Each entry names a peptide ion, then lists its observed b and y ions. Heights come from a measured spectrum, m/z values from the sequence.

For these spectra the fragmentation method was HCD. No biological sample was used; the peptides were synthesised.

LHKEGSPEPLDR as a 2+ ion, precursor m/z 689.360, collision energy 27
175.119	19	y1
251.150	100	b2
290.146	2	y2
379.245	21	b3
500.283	21	y4
508.288	25	b4
564.288	70	y10^2
565.309	6	b5
629.325	2	y5
632.818	60	y11^2
652.341	16	b6
726.378	32	y6
813.410	10	y7
870.432	39	y8
878.437	9	b8
999.474	63	y9
1088.573	1	b10
1127.569	88	y10
1203.600	11	b11

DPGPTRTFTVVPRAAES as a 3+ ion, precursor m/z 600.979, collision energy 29
106.050	6	y1
213.087	18	b2
270.108	12	b3
315.664	8	y6^2
363.182	2	b7^2
365.198	5	y7^2
436.717	4	b8^2
465.256	2	y9^2
487.241	16	b9^2
533.268	1	y5
536.775	11	b10^2
586.309	4	b11^2
630.321	100	y6
667.365	2	y12^2
717.889	3	y13^2
729.389	25	y7
766.415	60	y14^2
794.926	95	y15^2
828.457	15	y8
843.452	3	y16^2
848.444	6	b16^2
872.426	3	b8
929.505	10	y9
973.474	8	b9
1072.542	11	b10

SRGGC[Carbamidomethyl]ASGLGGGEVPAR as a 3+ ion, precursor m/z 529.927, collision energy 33
172.108	3	y3^2
175.119	8	y1
244.140	1	b2
246.156	2	y2
295.129	2	b6^2
343.209	38	y3
367.156	5	b8^2
423.698	2	b9^2
428.238	1	y9^2
442.277	28	y4
452.209	1	b10^2
518.214	5	b5
571.320	6	y5
589.251	7	b6
628.341	17	y6
676.283	8	b7
685.363	32	y7
707.331	1	b16^2
733.305	78	b8
742.384	100	y8
846.389	13	b9
855.468	3	y9
903.410	5	b10
912.490	6	y10
960.432	2	b11
999.522	1	y11
1017.453	1	b12
1146.496	3	b13

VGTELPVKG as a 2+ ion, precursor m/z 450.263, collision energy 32
157.097	30	b2
204.134	75	y2
258.145	10	b3
303.203	8	y3
387.187	3	b4
400.255	100	y4
513.340	41	y5
597.324	7	b6
642.382	14	y6
743.430	19	y7
800.451	73	y8

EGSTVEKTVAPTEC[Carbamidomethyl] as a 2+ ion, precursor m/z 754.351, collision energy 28
179.048	44	y1
187.071	2	b2
274.103	2	b3
308.091	18	y2
375.151	3	b4
409.139	6	y3
474.219	5	b5
506.192	100	y4
577.229	31	y5
603.262	7	b6
731.357	2	b7
832.405	7	b8
905.440	6	y8
931.473	13	b9
1002.510	47	b10
1034.482	14	y9
1133.551	7	y10
1200.611	6	b12
1329.653	6	b13

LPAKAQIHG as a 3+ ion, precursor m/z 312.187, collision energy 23
213.098	12	y2
326.182	4	y3
327.190	8	y6^2
362.709	18	y7^2
411.235	100	y8^2
454.241	2	y4
525.278	15	y5
609.372	3	b6
653.373	18	y6
724.410	14	y7

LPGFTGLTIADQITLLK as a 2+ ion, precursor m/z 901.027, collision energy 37
147.113	100	y1
211.144	38	b2
260.197	84	y2
268.166	79	b3
474.329	62	y4
573.303	46	b6
587.413	34	y5
715.471	36	y6
787.435	50	b8
830.498	39	y7
900.519	41	b9
901.535	62	y8
971.556	29	b10
1014.619	48	y9
1115.667	50	y10
1228.751	30	y11
1285.773	48	y12
1386.820	45	y13

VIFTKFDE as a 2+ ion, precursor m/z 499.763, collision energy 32
148.060	6	y1
213.160	47	b2
393.687	2	y6^2
410.156	8	y3
538.251	55	y4
639.298	69	y5
786.367	100	y6
899.451	10	y7

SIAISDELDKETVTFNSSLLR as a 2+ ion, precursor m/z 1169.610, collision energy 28
175.119	24	y1
201.123	28	b2
272.160	86	b3
288.203	9	y2
385.245	20	b4
472.277	13	b5
488.319	9	y4
575.351	16	y5
587.304	9	b6
689.394	21	y6
716.346	22	b7
829.430	12	b8
836.462	26	y7
876.462	42	y15^2
933.976	18	y16^2
937.510	95	y8
944.457	25	b9
977.492	60	y17^2
1034.034	43	y18^2
1036.579	35	y9
1069.552	82	y19^2
1072.552	10	b10
1137.626	100	y10
1201.595	33	b11
1266.669	92	y11
1302.642	15	b12
1394.764	73	y12
1401.711	20	b13
1509.791	63	y13
1622.875	33	y14
1751.917	18	y15
1866.944	11	y16
1953.976	28	y17

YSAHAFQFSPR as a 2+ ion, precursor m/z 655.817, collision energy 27
175.119	2	y1
251.103	5	b2
272.172	12	y2
359.204	17	y3
459.199	37	b4
495.251	100	y8^2
506.272	16	y4
530.236	36	b5
530.770	51	y9^2
574.286	39	y10^2
634.331	26	y5
677.304	13	b6
781.399	78	y6
805.363	8	b7
852.436	98	y7
952.431	7	b8
989.495	22	y8
1039.463	6	b9
1060.532	10	y9
1147.564	2	y10

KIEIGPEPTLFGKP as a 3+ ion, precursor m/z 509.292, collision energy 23
116.071	22	y1
224.631	3	y4^2
242.186	3	b2
244.166	2	y2
271.171	2	b5^2
281.173	5	y5^2
301.187	10	y3
319.697	10	b6^2
371.229	18	b3
380.224	100	y7^2
384.219	14	b7^2
432.745	4	b8^2
448.255	32	y4
483.269	5	b9^2
484.313	13	b4
493.271	4	y9^2
521.782	4	y10^2
539.811	3	b10^2
541.334	43	b5
561.340	16	y5
613.345	1	b11^2
638.387	1	b6
662.387	13	y6
705.903	5	b13^2
759.440	49	y7
767.430	63	b7
888.483	2	y8
965.530	7	b9
1078.614	3	b10
1225.683	1	b11
1282.704	1	b12